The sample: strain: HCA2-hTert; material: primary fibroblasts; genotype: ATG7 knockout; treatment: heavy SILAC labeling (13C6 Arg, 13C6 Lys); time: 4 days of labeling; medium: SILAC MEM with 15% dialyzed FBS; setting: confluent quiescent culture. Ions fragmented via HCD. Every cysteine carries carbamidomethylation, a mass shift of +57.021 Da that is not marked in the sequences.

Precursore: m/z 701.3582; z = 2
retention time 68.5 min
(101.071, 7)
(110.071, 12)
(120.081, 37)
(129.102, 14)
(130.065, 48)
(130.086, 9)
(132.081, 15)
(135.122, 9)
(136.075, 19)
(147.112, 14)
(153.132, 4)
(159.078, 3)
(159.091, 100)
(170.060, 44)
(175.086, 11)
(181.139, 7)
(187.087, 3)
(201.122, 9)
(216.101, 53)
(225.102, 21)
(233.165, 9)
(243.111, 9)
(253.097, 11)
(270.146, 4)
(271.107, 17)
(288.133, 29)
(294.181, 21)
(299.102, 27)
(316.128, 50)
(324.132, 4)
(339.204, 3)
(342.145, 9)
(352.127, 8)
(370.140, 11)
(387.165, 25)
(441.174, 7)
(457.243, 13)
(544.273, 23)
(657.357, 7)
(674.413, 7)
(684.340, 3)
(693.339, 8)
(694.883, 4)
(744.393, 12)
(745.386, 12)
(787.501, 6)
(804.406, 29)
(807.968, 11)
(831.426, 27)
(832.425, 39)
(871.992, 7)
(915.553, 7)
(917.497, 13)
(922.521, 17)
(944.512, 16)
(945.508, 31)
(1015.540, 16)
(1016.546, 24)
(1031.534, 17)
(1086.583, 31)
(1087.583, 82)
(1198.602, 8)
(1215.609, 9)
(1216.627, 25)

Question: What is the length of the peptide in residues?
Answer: Residues: 12.

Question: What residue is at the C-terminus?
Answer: Lysine, K.

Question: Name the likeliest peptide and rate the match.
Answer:
- WEAALSSLSYFK (confidence 99%)

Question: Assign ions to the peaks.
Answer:
m/z 147.112: y1
m/z 294.181: y2
m/z 457.243: y3
m/z 544.273: y4
m/z 657.357: y5
m/z 744.393: y6
m/z 831.426: y7
m/z 944.512: y8
m/z 1015.540: y9
m/z 1086.583: y10
m/z 1215.609: y11
m/z 316.128: b2
m/z 387.165: b3
m/z 129.102: y1-H2O
m/z 130.086: y1-NH3
m/z 1198.602: y11-NH3
m/z 288.133: a2
m/z 120.081: imm. F
m/z 136.075: imm. Y
m/z 159.091: imm. W

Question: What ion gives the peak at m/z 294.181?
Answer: The peak at m/z 294.181 is the ion y2, which here means the last 2 residues (FK), charge 1+.

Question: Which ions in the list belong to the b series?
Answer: b2 and b3.

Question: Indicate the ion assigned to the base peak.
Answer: Peak m/z 159.091 -> imm. W: the immonium ion of tryptophan.